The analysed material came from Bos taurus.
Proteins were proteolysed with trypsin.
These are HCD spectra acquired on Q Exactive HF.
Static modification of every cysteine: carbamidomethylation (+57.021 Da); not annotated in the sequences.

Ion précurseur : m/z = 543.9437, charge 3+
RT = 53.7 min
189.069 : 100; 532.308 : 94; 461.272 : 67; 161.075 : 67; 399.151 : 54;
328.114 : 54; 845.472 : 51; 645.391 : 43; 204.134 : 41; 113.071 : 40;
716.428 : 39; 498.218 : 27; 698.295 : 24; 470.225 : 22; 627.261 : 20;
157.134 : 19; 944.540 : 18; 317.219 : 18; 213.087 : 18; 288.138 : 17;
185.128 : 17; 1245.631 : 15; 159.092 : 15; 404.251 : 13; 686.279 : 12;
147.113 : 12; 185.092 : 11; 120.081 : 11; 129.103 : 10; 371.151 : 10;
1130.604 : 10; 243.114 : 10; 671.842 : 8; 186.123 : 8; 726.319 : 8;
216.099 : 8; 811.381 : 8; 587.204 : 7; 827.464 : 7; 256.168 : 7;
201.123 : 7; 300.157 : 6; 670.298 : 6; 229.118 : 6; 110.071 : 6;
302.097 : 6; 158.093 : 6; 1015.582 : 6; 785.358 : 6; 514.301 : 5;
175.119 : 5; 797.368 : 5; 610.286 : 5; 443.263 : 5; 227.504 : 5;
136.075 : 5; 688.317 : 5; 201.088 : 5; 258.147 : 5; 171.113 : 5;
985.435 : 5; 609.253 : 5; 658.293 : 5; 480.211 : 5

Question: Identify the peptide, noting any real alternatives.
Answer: GMVPDDAVEALAGSLGK [almost certain, 99%]

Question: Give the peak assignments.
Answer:
* 189.07 = b(2)
* 532.31 = y(6)
* 461.27 = y(5)
* 161.08 = a(2)
* 399.15 = internal-PDDA
* 328.11 = internal-PDD
* 845.47 = y(9)
* 645.39 = y(7)
* 204.13 = y(2)
* 716.43 = y(8)
* 498.22 = internal-PDDAV
* 627.26 = internal-PDDAVE
* 157.13 = internal-AL-CO
* 944.54 = y(10)
* 317.22 = y(3)
* 213.09 = internal-PD
* 288.14 = b(3)
* 185.13 = internal-AL
* 1245.63 = y(13)
* 404.25 = y(4)
* 686.28 = b(7)
* 147.11 = y(1)
* 185.09 = internal-PD-CO
* 129.10 = y(1)-H2O
* 1130.60 = y(12)
* 671.84 = y(14)++
* 186.12 = y(2)-H2O
* 216.10 = internal-AGS
* 827.46 = y(9)-H2O
* 256.17 = internal-ALA
* 201.12 = internal-SL
* 300.16 = internal-AVE
* 229.12 = internal-VE
* 302.10 = internal-DDA
* 1015.58 = y(11)
* 785.36 = b(8)
* 514.30 = y(6)-H2O
* 443.26 = y(5)-H2O
* 201.09 = internal-EA
* 258.15 = y(6)-NH3++
* 171.11 = internal-AV
* 985.44 = b(10)

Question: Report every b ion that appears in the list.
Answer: b2, b3, b7, b8 and b10.